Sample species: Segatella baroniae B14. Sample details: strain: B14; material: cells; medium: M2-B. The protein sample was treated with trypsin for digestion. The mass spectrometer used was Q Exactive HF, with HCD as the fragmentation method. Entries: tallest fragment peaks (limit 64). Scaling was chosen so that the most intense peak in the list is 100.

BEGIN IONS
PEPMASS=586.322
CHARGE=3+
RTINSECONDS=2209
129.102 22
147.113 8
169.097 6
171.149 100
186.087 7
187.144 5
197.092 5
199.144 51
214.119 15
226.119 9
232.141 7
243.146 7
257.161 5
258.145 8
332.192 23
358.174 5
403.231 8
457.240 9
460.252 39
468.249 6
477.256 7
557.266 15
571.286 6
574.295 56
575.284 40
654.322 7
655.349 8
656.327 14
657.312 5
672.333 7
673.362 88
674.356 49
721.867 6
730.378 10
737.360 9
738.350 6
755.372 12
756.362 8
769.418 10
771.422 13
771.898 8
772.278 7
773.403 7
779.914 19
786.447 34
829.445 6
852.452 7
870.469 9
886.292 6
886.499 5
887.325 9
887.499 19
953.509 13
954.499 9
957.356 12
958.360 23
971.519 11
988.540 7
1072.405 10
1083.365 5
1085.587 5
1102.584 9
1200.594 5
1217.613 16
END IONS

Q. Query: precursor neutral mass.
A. 1755.944 Da, which is the difference m/z − 1.00728 multiplied by 3.

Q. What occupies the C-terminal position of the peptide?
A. Residue: lysine (K).

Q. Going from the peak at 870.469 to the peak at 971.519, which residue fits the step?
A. The spacing comes out at 101.050. That corresponds to threonine (T), residue mass 101.048.

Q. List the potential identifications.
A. VVVNKDNTTIVNGAGQK
Confidence in the match: high

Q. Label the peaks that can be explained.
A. y1-H2O+ (129.102) | y1+ (147.113) | a2+ (171.149) | internal GQ (186.087) | b2+ (199.144) | internal VN (214.119) | internal NK (243.146) | y2-H2O+ (257.161) | y2-NH3+ (258.145) | y3+ (332.192) | internal NKD (358.174) | y4+ (403.231) | internal VNKD (457.240) | y5+ (460.252) | b9-H2O++ (477.256) | y6-NH3+ (557.266) | y6+ (574.295) | y7+ (673.362) | y14-NH3++ (721.867) | y14++ (730.378) | b7+ (769.418) | y15++ (779.914) | y8+ (786.447) | y16++ (829.445) | b8-H2O+ (852.452) | b8+ (870.469) | y9+ (887.499) | b9-H2O+ (953.509) | b9-NH3+ (954.499) | b9+ (971.519) | y10+ (988.540) | y11+ (1102.584) | y12-NH3+ (1200.594) | y12+ (1217.613)